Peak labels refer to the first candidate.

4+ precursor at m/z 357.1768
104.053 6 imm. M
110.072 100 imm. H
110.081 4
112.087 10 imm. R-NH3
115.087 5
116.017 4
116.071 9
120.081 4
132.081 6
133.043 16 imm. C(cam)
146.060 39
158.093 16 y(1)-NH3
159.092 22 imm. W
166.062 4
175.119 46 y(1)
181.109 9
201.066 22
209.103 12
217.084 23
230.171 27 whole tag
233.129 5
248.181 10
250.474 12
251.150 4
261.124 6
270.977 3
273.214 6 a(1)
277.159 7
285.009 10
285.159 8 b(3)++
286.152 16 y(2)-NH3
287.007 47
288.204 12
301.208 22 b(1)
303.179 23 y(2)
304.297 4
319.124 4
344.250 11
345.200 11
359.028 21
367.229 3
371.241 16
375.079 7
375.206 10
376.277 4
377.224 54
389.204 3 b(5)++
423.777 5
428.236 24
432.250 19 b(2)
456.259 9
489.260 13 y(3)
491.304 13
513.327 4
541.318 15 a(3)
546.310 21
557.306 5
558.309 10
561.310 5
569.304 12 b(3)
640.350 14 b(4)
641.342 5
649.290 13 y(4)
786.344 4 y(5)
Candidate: (tmt)-AMHAHC(cam)WQR (99%)
Elemental formula: C58[13C]4H93N20[15N]O14S2
Theoretical neutral mass: 1424.6757 Da
Error: +1.7 ppm
Precursor neutral mass: 1424.678 Da
Specificity: one end was not made by the enzyme

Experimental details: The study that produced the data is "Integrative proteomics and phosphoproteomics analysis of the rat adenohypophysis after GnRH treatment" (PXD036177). The sample is from Rattus norvegicus. Conditions of this sample: material: adenohypophysis; multiplexed conditions: negative control and GnRH (gonadorelin) treated. The enzyme used for digestion was trypsin. Spectra were acquired by HCD fragmentation; the instrument was Q Exactive HF.